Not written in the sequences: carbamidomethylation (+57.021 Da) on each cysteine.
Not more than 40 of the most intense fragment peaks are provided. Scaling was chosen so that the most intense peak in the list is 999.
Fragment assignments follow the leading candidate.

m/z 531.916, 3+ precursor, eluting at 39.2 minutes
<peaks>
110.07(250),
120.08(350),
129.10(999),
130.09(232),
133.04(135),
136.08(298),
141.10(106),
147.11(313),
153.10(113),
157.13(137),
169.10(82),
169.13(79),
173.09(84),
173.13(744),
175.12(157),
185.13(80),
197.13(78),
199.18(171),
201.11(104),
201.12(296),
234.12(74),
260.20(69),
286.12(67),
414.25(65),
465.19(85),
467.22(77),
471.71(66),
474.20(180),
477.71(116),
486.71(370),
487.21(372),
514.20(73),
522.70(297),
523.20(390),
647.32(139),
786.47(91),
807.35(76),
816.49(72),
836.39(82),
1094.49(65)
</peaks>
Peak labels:
- 147.11: y1
- 647.32: y5
- 807.35: y6
- 1094.49: y9
- 201.12: b2
- 129.10: y1-18
- 130.09: y1-17
- 173.13: a2
- 286.12: int PMG
- 133.04: imm. C(cam)
Shortlist: {"TVAPMGMVCPDCKK": "strong, 90%"}
Chemical formula: C65H112N18O20S4
Calculated monoisotopic mass: 1592.7183 Da
Backbone bonds with an ion: 5 of 13

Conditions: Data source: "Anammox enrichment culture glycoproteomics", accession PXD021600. Species in the dataset: Candidatus Kuenenia stuttgartensis and Candidatus Brocadia sapporoensis. Protease used: trypsin. Fragment spectra were generated by HCD and measured on Q Exactive.